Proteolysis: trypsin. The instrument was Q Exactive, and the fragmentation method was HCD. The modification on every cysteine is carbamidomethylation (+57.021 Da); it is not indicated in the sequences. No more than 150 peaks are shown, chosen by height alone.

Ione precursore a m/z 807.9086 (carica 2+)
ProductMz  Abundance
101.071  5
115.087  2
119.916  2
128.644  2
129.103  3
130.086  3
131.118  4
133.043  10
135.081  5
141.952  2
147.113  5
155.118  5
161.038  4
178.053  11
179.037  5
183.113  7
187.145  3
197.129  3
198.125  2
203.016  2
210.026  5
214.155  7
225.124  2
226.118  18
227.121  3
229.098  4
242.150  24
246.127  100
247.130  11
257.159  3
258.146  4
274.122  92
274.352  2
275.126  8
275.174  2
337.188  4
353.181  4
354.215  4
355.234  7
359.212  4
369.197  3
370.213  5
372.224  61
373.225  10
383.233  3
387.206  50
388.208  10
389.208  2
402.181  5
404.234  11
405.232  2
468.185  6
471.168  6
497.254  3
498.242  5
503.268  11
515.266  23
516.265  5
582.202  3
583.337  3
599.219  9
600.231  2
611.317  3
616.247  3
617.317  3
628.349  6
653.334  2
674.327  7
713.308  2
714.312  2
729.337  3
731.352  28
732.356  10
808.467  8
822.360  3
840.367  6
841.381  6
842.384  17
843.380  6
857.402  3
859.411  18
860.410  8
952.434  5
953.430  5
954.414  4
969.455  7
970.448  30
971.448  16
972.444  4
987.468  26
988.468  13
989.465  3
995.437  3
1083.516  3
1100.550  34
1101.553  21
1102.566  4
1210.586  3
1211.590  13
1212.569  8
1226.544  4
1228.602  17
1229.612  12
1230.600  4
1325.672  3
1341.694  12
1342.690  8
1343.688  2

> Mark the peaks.
101.071 immonium Q, 129.103 y1-H2O, 130.086 y1-NH3, 133.043 a1, 147.113 y1, 198.125 PQ-CO internal, 214.155 LQ-CO internal, 226.118 PQ internal, 227.121 PQ internal+i, 229.098 MP internal, 242.150 LQ internal, 246.127 a2, 247.130 a2+i, 257.159 y2-H2O, 258.146 y2-NH3, 274.122 b2, 275.126 b2+i, 275.174 y2, 354.215 y3-H2O, 355.234 LLQ internal, 359.212 a3, 369.197 b3-H2O, 372.224 y3, 373.225 y3+i, 387.206 b3, 388.208 b3+i, 389.208 b3+2i, 497.254 b4-H2O, 498.242 b4-NH3, 503.268 y4, 515.266 b4, 516.265 b4+i, 611.317 b5-NH3, 628.349 b5, 674.327 y6, 731.352 y7, 732.356 y7+i, 842.384 y8-NH3, 843.380 y8-NH3+i, 859.411 y8, 860.410 y8+i, 970.448 y9-NH3, 971.448 y9-NH3+i, 972.444 y9-NH3+2i, 987.468 y9, 988.468 y9+i, 989.465 y9+2i, 1083.516 y10-NH3, 1100.550 y10, 1101.553 y10+i, 1102.566 y10+2i, 1211.590 y11-NH3, 1228.602 y11, 1229.612 y11+i, 1341.694 y12, 1342.690 y12+i, 1343.688 y12+2i

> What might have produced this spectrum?
* CLLQIQQGGNMPQK (prob. 0.99)

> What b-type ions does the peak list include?
b2, b3, b4 and b5.

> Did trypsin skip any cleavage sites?
No missed cleavages.

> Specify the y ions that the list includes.
y1, y2, y3, y4, y6, y7, y8, y9, y10, y11 and y12.